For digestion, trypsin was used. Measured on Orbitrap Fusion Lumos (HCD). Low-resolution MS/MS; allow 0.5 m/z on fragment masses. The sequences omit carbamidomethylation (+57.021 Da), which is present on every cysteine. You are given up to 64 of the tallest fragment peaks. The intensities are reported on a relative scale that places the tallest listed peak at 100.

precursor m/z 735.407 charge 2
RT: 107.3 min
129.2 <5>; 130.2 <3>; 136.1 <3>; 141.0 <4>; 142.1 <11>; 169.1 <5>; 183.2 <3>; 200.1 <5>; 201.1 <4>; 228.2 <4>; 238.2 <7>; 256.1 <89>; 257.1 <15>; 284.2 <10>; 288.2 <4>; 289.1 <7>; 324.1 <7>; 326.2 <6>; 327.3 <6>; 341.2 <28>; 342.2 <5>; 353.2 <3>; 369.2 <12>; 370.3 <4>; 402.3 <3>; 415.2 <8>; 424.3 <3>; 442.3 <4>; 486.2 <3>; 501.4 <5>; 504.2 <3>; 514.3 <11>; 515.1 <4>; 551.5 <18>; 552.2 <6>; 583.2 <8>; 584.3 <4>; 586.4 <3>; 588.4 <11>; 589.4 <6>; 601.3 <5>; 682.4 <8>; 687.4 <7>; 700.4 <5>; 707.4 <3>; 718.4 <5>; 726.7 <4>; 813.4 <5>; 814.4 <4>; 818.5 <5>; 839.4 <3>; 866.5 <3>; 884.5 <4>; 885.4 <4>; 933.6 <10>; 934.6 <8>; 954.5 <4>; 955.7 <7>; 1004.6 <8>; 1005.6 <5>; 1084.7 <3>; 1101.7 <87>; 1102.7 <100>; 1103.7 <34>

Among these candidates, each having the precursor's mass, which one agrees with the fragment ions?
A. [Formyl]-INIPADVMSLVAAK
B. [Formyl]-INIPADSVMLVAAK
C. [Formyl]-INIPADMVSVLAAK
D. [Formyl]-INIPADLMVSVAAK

Choose C, [Formyl]-INIPADMVSVLAAK. b and y ion matches: 11 for A, 10 for B, 13 for C and 10 for D.

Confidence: 0.90
Fragment ions: 289.1: y3 | 402.3: y4 | 501.4: y5 | 588.4: y6 | 687.4: y7 | 818.5: y8 | 933.6: y9 | 1004.6: y10 | 1101.7: y11 | 551.5: y11^2 | 142.1: b1 | 256.1: b2 | 369.2: b3 | 129.2: y1-H2O | 200.1: y2-H2O | 238.2: b2-H2O | 228.2: a2 | 341.2: a3 | 370.3: b3 M+1 | 1005.6: y10 M+1